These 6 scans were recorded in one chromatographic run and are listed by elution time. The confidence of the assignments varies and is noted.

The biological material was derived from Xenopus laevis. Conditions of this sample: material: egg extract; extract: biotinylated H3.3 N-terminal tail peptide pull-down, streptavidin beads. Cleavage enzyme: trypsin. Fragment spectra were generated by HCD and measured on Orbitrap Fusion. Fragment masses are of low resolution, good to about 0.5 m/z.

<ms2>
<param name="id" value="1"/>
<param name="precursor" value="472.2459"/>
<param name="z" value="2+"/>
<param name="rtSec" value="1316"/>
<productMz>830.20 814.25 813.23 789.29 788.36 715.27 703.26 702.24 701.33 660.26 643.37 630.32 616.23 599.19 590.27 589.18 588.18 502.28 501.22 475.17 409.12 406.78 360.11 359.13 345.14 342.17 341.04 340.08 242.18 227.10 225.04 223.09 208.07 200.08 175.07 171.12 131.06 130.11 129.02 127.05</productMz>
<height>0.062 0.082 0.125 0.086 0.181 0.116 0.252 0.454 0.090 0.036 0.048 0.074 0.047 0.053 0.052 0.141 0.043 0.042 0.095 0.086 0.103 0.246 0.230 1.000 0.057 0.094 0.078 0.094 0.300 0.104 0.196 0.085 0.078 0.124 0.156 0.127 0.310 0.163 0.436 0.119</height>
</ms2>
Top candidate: LQLDDPSR - strong, 90%
Modifications: none
Order not shown by the fragments: P6-S7
Peak assignments: 175.07 y(1), 225.04 b(2)-NH3, 242.18 b(2), 342.17 y(3)-NH3, 359.13 y(3), 360.11 y(3) M+1, 406.78 y(7)-H2O++, 589.18 y(5), 590.27 y(5) M+1, 702.24 y(6), 703.26 y(6) M+1, 830.20 y(7)

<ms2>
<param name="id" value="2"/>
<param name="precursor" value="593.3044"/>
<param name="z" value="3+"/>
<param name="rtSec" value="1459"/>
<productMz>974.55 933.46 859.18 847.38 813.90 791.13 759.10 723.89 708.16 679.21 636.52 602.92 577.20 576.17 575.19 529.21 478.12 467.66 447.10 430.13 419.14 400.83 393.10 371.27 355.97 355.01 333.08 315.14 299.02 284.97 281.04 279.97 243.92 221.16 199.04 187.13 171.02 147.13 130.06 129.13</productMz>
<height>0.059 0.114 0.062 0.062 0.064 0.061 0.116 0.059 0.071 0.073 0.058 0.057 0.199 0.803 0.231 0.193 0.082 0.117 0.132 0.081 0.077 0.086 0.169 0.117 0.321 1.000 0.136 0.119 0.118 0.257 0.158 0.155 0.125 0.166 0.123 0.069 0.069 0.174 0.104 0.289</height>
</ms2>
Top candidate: QYLAEHCPKM(+15.99)ITSIK - weak, 40%; else something else - weak, 60%
Peak assignments: 129.13 y(1)-H2O, 147.13 y(1), 355.01 y(6)++, 419.14 y(7)++, 430.13 y(4)-H2O, 467.66 y(8)++, 478.12 b(12)+++, 933.46 y(8)

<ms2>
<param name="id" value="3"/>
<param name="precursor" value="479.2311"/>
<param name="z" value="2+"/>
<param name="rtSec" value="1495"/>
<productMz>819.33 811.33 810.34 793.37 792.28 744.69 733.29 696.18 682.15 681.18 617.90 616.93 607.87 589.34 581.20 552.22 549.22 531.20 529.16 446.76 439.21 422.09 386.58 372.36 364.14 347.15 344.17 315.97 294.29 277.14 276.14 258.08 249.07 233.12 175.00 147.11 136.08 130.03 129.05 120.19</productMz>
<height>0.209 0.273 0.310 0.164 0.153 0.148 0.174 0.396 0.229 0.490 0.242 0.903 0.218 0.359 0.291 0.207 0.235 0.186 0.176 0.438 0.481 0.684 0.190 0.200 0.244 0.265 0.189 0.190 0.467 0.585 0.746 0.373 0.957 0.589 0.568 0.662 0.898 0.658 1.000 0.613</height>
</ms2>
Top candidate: FEELYEK - very strong, 98%
Modifications: none
Order not shown by the fragments: none
Peak assignments: 129.05 y(1)-H2O, 136.08 immonium Y, 147.11 y(1), 249.07 a(2), 276.14 y(2), 439.21 y(3), 552.22 y(4), 681.18 y(5), 682.15 y(5) M+1, 792.28 y(6)-H2O, 793.37 b(6)-H2O or y(6)-NH3, 810.34 y(6)

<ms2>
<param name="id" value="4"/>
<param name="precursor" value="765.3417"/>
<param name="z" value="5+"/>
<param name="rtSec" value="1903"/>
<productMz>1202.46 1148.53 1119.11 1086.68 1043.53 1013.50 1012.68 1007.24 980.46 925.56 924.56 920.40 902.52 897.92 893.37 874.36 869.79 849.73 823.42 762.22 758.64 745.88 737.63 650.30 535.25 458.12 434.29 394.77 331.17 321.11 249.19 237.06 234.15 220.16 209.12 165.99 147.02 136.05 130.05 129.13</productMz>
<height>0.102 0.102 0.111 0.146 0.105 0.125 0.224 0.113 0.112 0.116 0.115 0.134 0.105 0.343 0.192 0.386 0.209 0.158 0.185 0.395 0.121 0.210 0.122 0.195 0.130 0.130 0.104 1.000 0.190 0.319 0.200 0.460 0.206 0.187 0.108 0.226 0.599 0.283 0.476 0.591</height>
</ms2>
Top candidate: unknown

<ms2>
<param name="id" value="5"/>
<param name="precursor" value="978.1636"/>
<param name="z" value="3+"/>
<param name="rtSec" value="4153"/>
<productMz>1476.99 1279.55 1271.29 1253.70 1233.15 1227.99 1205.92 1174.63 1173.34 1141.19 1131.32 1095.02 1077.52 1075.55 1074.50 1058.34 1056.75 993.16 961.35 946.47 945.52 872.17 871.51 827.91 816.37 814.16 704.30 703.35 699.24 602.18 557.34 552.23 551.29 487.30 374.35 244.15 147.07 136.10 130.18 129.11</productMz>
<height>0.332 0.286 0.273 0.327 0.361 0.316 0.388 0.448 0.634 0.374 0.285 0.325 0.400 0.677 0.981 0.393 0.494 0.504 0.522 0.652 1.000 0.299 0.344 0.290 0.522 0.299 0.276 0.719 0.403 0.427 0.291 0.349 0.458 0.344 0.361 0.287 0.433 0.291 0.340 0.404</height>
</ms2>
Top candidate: KPILVSSEESNTEETNVEELTDLNLK as its M+1 isotope - strong, 90%
Modifications: none
Order not shown by the fragments: K1-V5, S6-N16, N24-L25
Peak assignments: 129.11 y(1)-H2O, 147.07 y(1), 244.15 y(4)++, 374.35 y(3), 487.30 y(4), 551.29 b(5), 602.18 y(5), 703.35 y(6), 704.30 y(6) M+1, 816.37 y(7), 945.52 y(8), 946.47 y(8) M+1, 1058.34 b(19)++, 1074.50 y(9), 1075.55 y(9) M+1, 1173.34 y(10), 1279.55 b(23)++

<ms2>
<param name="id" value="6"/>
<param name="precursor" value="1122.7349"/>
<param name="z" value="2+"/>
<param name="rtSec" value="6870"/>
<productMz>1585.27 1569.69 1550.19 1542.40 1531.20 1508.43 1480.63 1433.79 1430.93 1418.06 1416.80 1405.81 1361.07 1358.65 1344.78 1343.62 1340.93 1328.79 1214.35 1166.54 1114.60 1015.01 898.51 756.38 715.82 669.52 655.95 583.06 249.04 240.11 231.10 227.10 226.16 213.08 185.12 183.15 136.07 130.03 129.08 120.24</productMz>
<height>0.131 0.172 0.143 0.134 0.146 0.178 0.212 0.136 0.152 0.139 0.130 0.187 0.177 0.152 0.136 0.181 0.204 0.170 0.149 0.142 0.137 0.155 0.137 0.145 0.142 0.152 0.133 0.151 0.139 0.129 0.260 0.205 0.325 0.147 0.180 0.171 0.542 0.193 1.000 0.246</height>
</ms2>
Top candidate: unidentified